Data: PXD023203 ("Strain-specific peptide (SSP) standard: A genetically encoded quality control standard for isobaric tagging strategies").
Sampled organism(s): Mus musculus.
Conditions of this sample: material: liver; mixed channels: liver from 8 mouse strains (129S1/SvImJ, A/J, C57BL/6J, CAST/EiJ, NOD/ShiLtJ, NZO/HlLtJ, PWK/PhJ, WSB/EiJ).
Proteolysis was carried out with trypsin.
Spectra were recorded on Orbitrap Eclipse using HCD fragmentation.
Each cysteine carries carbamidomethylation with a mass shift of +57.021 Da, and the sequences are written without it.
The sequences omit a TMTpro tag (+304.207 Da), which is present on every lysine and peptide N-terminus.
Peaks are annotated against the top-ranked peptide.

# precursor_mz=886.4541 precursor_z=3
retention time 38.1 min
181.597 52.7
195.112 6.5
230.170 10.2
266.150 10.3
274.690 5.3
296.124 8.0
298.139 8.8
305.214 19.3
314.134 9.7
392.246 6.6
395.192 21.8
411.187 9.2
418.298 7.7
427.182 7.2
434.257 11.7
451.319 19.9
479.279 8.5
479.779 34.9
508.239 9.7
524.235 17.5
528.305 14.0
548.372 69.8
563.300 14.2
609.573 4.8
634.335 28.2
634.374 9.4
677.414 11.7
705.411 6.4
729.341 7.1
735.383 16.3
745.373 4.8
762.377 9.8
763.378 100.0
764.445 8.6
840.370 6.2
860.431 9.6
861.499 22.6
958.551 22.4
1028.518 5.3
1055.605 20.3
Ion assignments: {"451.32": "y1 +K", "548.37": "y2 +P", "274.69": "y2^2+", "677.41": "y3 +E", "764.45": "y4 +S", "861.50": "y5 +P", "958.55": "y6 +P", "479.78": "y6^2+", "1055.61": "y7 +P", "528.31": "y7^2+", "434.26": "b1 +E", "563.30": "b2 +E", "634.34": "b3 +A", "763.38": "b4 +E", "860.43": "b5 +P", "1028.52": "b7 +PA", "745.37": "b4-H2O", "735.38": "a4", "195.11": "PP internal", "266.15": "PPA internal", "296.12": "PSE-H2O internal", "298.14": "AEP internal", "314.13": "PSE internal", "395.19": "AEPP internal", "411.19": "PPSE internal", "427.18": "EAEP internal", "508.24": "PPPSE internal", "524.24": "PPAEE internal", "305.21": "cleaved tag"}
Proposed peptides:
* EEAEPPAEETSQPPPSEPK - 0.99
Precursor error: +1.5 ppm
Intensity explained: 81%
Backbone bonds with an ion: 13 of 18
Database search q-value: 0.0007
Protein: Hypoxia up-regulated protein 1 (Hyou1, Q9JKR6)
Residues: 624-642
Protein's organism: Mus musculus
Observed mass: 2656.340 Da